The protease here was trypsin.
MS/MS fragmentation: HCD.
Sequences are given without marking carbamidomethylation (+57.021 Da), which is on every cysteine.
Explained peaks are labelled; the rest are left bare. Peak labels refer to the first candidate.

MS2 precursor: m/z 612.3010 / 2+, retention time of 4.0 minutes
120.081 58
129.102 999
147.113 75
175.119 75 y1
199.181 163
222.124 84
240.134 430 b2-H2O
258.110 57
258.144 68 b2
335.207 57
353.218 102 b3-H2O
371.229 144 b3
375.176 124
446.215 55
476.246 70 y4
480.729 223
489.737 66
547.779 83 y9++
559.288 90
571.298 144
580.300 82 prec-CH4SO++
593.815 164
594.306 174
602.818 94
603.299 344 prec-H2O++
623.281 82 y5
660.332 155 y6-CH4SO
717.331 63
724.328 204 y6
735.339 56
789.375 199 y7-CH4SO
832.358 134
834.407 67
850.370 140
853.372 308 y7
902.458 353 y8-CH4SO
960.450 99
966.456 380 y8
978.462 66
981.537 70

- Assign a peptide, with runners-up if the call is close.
  EKLETM(ox)ATER
Estimated probability: 0.99

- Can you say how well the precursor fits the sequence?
  With a calculated m/z of 612.3005, the error comes to +0.9 ppm.

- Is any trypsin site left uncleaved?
  1; cleavage was missed after K2.

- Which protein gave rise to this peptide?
  Spectrin alpha chain, non-erythrocytic 1 (Sptan1, A0A2B4S4N9), residues 1482 to 1491.